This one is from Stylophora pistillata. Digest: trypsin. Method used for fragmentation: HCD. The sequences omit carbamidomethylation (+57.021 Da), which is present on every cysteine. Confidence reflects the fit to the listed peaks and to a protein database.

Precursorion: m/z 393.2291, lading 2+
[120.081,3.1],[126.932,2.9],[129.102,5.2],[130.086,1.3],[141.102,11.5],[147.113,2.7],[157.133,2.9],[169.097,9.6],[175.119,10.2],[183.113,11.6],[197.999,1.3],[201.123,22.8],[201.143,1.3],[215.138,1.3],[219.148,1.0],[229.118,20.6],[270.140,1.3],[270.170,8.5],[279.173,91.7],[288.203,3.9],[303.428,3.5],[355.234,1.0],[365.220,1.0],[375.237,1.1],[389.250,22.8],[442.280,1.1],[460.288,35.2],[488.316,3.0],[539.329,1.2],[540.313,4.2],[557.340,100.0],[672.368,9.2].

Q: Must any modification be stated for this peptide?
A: No modifications to list.

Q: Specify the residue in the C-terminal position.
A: R, that is, arginine.

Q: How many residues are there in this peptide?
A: It contains 7 residues.

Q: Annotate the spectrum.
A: 141.102 -> int. PA-CO, 169.097 -> int. PA, 175.119 -> y1, 201.123 -> a2, 215.138 -> int. TL, 229.118 -> b2, 270.170 -> y5-H2O^2, 279.173 -> y5^2, 288.203 -> y2, 389.250 -> y3, 442.280 -> y4-H2O, 460.288 -> y4, 539.329 -> y5-H2O, 540.313 -> y5-NH3, 557.340 -> y5, 672.368 -> y6

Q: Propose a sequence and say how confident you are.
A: IDPATLR
Confidence in the match: 99%

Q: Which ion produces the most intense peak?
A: m/z: 557.340 | Ion: y5 | Description: the last 5 residues (PATLR), charge 1+

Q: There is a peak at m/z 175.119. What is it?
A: m/z 175.119 is assigned as y1, that is, the last residue (R), charge 1+.

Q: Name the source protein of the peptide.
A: Zona pellucida sperm-binding protein 2 (ZP2, A0A2B4RGS2), residues 56 to 62.

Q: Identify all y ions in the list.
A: y1, y2, y3, y4, y5 and y6.